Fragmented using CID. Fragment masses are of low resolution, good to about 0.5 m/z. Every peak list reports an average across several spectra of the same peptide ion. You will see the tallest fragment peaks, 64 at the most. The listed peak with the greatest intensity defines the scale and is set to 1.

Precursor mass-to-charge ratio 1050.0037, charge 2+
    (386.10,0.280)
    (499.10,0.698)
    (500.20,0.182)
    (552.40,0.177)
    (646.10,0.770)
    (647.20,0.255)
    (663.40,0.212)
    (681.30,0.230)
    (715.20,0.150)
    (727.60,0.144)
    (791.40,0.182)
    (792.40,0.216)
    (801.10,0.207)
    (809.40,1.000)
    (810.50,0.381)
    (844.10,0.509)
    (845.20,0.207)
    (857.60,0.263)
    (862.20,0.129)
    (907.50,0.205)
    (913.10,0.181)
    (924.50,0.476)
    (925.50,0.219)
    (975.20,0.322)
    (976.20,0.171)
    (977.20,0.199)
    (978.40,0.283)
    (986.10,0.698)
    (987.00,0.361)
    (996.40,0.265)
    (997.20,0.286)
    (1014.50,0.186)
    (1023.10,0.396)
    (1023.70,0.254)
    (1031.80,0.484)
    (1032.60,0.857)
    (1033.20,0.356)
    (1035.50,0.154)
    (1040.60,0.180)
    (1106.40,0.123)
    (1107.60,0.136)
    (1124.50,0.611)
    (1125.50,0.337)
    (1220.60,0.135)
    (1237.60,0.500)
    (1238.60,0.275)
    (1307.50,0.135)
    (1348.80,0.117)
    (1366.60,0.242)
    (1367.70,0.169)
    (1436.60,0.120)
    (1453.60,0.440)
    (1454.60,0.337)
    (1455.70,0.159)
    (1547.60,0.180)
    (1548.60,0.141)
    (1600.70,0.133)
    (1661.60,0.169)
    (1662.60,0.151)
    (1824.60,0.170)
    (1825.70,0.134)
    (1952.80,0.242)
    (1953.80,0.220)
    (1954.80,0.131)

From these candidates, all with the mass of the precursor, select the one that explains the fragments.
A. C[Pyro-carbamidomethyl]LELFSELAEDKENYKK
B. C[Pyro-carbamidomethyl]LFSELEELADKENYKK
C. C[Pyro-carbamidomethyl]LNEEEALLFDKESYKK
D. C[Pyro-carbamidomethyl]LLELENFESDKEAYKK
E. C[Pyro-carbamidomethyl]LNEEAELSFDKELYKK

Option A, C[Pyro-carbamidomethyl]LELFSELAEDKENYKK. b and y ion matches: 24 for A, 14 for B, 7 for C, 9 for D and 8 for E.

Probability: 99%
Assigned peaks: {"386.10": "b3", "499.10": "b4", "500.20": "b4 M+1", "552.40": "y4", "646.10": "b5", "647.20": "b5 M+1", "663.40": "y5-H2O", "681.30": "y5", "715.20": "b6-H2O", "727.60": "y12^2", "791.40": "y6-H2O", "792.40": "y6-NH3", "801.10": "y13^2", "809.40": "y6", "810.50": "y6 M+1", "857.60": "y14^2", "862.20": "b7", "907.50": "y7-NH3", "913.10": "b15^2 or y15-H2O^2", "924.50": "y7", "925.50": "y7 M+1", "975.20": "b8", "976.20": "b8 M+1", "978.40": "y16^2", "1035.50": "y8-H2O", "1106.40": "y9-H2O", "1124.50": "y9", "1125.50": "y9 M+1", "1220.60": "y10-NH3", "1237.60": "y10", "1238.60": "y10 M+1", "1366.60": "y11", "1367.70": "y11 M+1", "1436.60": "y12-NH3", "1453.60": "y12", "1454.60": "y12 M+1", "1547.60": "b13", "1548.60": "b13 M+1", "1600.70": "y13", "1661.60": "b14", "1662.60": "b14 M+1", "1824.60": "b15", "1825.70": "b15 M+1", "1952.80": "b16", "1953.80": "b16 M+1"}